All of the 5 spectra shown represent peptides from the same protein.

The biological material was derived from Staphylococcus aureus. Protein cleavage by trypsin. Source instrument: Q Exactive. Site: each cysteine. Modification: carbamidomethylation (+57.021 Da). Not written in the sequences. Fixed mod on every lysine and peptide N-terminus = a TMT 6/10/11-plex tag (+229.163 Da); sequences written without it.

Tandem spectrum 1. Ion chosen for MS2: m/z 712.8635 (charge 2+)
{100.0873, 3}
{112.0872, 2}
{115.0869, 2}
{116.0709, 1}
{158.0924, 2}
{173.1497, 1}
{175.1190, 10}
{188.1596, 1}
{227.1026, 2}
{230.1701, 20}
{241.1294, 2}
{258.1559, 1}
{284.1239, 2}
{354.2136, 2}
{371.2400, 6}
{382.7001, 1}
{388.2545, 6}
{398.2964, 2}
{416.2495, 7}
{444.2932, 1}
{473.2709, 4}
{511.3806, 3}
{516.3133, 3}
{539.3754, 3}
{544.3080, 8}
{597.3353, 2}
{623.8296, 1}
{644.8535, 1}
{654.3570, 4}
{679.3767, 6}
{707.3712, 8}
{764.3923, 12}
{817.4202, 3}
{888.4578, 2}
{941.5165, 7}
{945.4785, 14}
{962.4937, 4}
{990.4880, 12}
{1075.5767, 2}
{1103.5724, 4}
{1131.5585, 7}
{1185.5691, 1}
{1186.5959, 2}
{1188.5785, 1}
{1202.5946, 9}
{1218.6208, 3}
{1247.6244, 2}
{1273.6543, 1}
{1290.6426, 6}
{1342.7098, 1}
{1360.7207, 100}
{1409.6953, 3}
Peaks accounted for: y1 +R 175.1190, b1 +W 416.2495, b2 +G 473.2709, b3 +A 544.3080, b4 +Y 707.3712, b5 +G 764.3923, b7 +PE 990.4880, b8 +L 1103.5724, y1-NH3 158.0924, y2-CH4SO 258.1559, y3-CH4SO 371.2400, y5-CH4SO 597.3353, y6-CH4SO 654.3570, y7-CH4SO 817.4202, y8-CH4SO 888.4578, y9-CH4SO 945.4785, a1 388.2545, a3 516.3133, a4 679.3767, a7 962.4937, a8 1075.5767, internal GPE 284.1239, imm(R-NH3) 112.0872, cleaved tag 230.1701
Best hit: WGAYGPELM[+15.9949]R
Chance of being right: 99%

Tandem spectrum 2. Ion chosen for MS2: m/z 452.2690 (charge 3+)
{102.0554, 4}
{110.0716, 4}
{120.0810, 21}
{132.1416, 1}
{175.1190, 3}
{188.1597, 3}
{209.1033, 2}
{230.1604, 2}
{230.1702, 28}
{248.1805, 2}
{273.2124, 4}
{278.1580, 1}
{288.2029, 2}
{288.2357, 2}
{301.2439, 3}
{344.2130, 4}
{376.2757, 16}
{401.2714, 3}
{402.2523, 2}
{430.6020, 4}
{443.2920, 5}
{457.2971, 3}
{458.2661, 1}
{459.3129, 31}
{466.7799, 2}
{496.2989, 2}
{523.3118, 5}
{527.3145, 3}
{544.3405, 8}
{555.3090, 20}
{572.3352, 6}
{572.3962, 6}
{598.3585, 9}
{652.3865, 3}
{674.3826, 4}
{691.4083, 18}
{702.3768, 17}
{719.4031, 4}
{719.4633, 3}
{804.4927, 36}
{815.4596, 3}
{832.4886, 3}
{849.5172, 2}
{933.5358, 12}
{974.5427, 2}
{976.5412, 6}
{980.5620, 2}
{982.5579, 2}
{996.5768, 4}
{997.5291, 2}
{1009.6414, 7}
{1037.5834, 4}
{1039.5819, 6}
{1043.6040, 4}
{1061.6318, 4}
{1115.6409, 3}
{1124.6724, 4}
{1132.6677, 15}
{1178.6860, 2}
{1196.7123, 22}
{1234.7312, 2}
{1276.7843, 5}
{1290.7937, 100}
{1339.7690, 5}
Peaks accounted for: y1 +K 376.2757, y2 +M[+15.9949] 523.3118, b2 +GR 443.2920, b3 +E 572.3352, b4 +F 719.4031, b5 +I 832.4886, y2-CH4SO 459.3129, y3-CH4SO 572.3962, y4-CH4SO 719.4633, b3-NH3 555.3090, b3-NH3++ 278.1580, b4-NH3 702.3768, b5-NH3 815.4596, a3 544.3405, a4 691.4083, a5 804.4927, imm(E) 102.0554, imm(F) 120.0810, cleaved tag 230.1702
Best hit: GREFIM[+15.9949]K
Chance of being right: 99%

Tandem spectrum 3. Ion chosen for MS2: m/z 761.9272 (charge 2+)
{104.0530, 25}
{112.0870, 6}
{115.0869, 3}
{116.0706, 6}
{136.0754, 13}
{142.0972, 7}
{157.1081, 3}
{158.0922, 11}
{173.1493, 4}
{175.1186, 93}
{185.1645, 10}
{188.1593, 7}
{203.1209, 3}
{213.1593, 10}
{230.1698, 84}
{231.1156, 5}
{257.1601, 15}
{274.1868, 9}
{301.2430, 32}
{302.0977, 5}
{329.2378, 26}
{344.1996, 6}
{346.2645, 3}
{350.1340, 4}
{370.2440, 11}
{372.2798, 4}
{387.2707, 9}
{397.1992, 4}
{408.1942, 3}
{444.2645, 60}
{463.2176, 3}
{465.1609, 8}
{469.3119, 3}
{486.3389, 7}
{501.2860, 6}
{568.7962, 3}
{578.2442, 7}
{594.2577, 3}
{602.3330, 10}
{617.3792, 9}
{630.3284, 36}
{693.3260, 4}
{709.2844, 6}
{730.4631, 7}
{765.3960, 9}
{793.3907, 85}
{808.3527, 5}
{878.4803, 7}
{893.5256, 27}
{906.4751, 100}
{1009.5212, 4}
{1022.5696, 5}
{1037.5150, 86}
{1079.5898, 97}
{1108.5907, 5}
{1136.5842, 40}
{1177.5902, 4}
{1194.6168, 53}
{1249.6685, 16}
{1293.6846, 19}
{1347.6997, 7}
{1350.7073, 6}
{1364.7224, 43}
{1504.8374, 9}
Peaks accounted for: y1 +R 175.1186, y2 +V 274.1868, y3 +L 387.2707, y4 +V 486.3389, y5 +M 617.3792, y6 +I 730.4631, y7 +Y 893.5256, y8 +E 1022.5696, y9 +G 1079.5898, y10 +D 1194.6168, b1 +V 329.2378, b2 +D 444.2645, b3 +G 501.2860, b4 +E 630.3284, b5 +Y 793.3907, b6 +I 906.4751, b7 +M 1037.5150, b8 +V 1136.5842, b9 +L 1249.6685, y1-H2O 157.1081, y1-NH3 158.0922, y2-NH3 257.1601, y3-NH3 370.2440, y4-NH3 469.3119, y10-NH3 1177.5902, a1 301.2430, a4 602.3330, a5 765.3960, a6 878.4803, a7 1009.5212, a8 1108.5907, internal VL-CO 185.1645, internal MV-CO 203.1209, internal VL 213.1593, internal MV 231.1156, internal DGE 302.0977, internal IMV 344.1996, internal GEY 350.1340, internal YIM 408.1942, internal GEYI 463.2176, internal DGEY 465.1609, imm(M) 104.0530, imm(R-NH3) 112.0870, imm(Y) 136.0754, cleaved tag 230.1698
Best hit: VDGEYIMVLVR
Chance of being right: 99%

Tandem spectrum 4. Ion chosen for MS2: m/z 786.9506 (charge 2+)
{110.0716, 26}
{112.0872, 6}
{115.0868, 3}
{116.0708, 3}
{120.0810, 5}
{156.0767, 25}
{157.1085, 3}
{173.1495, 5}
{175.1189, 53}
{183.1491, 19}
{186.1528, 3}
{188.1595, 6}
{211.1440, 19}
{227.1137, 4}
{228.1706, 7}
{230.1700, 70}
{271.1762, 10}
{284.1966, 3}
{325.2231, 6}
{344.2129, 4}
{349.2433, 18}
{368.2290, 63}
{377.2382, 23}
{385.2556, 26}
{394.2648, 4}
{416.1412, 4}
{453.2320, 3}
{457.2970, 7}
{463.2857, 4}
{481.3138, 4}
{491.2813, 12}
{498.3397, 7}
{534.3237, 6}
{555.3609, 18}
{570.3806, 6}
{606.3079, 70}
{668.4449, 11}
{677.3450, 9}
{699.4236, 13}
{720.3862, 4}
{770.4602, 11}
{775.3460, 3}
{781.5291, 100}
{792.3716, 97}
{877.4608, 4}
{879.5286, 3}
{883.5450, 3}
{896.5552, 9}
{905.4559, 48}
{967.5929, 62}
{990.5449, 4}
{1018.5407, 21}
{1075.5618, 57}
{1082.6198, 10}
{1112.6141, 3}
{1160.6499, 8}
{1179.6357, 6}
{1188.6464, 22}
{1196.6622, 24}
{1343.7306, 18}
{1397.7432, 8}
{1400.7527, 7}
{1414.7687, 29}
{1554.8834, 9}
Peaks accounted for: y1 +R 175.1189, y3 +PL 385.2556, y4 +L 498.3397, y5 +G 555.3609, y6 +I 668.4449, y7 +L 781.5291, y8 +D 896.5552, y9 +A 967.5929, y10 +D 1082.6198, y11 +N 1196.6622, b1 +F 377.2382, b2 +N 491.2813, b3 +D 606.3079, b4 +A 677.3450, b5 +D 792.3716, b6 +L 905.4559, b7 +I 1018.5407, b8 +G 1075.5618, b9 +L 1188.6464, y1-H2O 157.1085, y2-NH3 271.1762, y3-NH3 368.2290, y4-NH3 481.3138, y8-NH3 879.5286, y11-NH3 1179.6357, b5-NH3 775.3460, a1 349.2433, a2 463.2857, a6 877.4608, a7 990.5449, a9 1160.6499, internal LP-CO 183.1491, internal LP 211.1440, internal LIG 284.1966, internal NDAD 416.1412, imm(R-NH3) 112.0872, imm(F) 120.0810, cleaved tag 230.1700
Best hit: FNDADLIGLPLR
Chance of being right: 99%

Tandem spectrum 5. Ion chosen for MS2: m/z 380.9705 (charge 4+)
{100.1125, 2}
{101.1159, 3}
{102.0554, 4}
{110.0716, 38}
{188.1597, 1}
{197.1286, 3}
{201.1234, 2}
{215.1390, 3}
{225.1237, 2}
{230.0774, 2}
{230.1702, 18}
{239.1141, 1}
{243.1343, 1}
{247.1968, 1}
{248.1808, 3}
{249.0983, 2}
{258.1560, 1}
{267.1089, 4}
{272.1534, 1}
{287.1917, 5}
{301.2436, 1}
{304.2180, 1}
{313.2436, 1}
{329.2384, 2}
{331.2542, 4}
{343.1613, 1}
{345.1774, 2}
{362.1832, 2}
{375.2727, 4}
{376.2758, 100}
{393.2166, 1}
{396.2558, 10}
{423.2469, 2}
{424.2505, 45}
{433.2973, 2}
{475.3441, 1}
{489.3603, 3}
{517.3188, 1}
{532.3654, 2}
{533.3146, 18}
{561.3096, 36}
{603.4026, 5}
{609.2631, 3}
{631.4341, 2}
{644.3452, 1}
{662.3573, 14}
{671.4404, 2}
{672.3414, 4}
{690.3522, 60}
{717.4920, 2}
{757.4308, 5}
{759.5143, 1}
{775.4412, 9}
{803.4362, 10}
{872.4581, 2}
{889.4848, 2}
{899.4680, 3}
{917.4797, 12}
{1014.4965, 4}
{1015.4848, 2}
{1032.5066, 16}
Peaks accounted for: y1 +K 376.2758, y2 +I 489.3603, b1 +G 287.1917, b2 +H 424.2505, b3 +H 561.3096, b4 +E 690.3522, b5 +I 803.4362, b6 +N 917.4797, b7 +D 1032.5066, b3-H2O++ 272.1534, b4-H2O 672.3414, b5-H2O++ 393.2166, b6-H2O 899.4680, b7-H2O 1014.4965, b7-NH3 1015.4848, a2 396.2558, a3 533.3146, a4 662.3573, a5 775.4412, a6 889.4848, internal EI-CO 215.1390, internal EI-H2O 225.1237, internal ND 230.0774, internal HE-CO 239.1141, internal EI 243.1343, internal HE-H2O 249.0983, internal HE 267.1089, internal IND 343.1613, imm(E) 102.0554, imm(H) 110.0716, cleaved tag 230.1702
Best hit: GHHEINDIK
Chance of being right: 99%

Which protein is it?
Proline--tRNA ligase (proS, Q99UK9).

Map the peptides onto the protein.
WGAYGPELMR (86-95), GREFIMK (152-158), VDGEYIMVLVR (285-295), GHHEINDIK (296-304), FNDADLIGLPLR (514-525).

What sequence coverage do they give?
49 of the 567 residues, or 9%.